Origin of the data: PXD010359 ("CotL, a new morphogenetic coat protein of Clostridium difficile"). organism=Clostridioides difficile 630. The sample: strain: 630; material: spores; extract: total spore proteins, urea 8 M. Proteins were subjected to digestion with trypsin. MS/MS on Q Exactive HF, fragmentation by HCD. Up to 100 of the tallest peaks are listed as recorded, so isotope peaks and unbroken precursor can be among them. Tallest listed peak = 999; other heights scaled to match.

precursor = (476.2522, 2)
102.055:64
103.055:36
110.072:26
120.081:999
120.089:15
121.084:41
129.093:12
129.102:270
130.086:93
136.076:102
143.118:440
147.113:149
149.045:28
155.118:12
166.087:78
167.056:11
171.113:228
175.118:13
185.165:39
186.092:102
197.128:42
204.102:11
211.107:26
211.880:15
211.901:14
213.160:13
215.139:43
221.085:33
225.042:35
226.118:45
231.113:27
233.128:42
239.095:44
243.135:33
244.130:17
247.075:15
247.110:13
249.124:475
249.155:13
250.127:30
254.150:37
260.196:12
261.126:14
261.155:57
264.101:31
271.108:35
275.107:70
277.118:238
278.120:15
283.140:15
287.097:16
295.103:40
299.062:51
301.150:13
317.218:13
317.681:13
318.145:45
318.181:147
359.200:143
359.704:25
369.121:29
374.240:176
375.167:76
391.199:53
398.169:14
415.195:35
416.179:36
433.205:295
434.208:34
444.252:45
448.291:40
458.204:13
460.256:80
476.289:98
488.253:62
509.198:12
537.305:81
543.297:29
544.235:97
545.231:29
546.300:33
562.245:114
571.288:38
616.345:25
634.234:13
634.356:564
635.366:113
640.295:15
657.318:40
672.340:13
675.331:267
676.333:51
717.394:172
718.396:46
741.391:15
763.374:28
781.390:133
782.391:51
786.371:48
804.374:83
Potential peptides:
#1 AVM[Oxidation]PYGGIK: 99%
Modifications: oxidation on M3; Chemical formula: C43H70N10O12S; Calculated monoisotopic mass: 950.4895 Da; Cleavages seen: 7 of 8; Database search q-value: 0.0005; From protein: Formate acetyltransferase (plfB, Q189V5); Protein positions: 101-109; Stretches of unproven order: A1-V2
Peak annotations:
m/z 147.113: y1
m/z 260.196: y2
m/z 317.218: y3
m/z 374.240: y4
m/z 537.305: y5
m/z 634.356: y6
m/z 317.681: y6++
m/z 781.390: y7
m/z 391.199: y7++
m/z 171.113: b2
m/z 318.145: b3
m/z 415.195: b4
m/z 129.102: y1-H2O
m/z 130.086: y1-NH3
m/z 717.394: y7-CH4SO
m/z 359.200: y7-CH4SO++
m/z 254.150: b3-CH4SO
m/z 571.288: b6-CH4SO
m/z 741.391: b8-CH4SO
m/z 143.118: a2
m/z 444.252: precursor-CH4SO++
m/z 375.167: int PYGG
m/z 488.253: int PYGGI
m/z 136.076: immonium Y
m/z 359.704: y7-CH4SO++ M+1
m/z 718.396: y7-CH4SO M+1
m/z 782.391: y7 M+1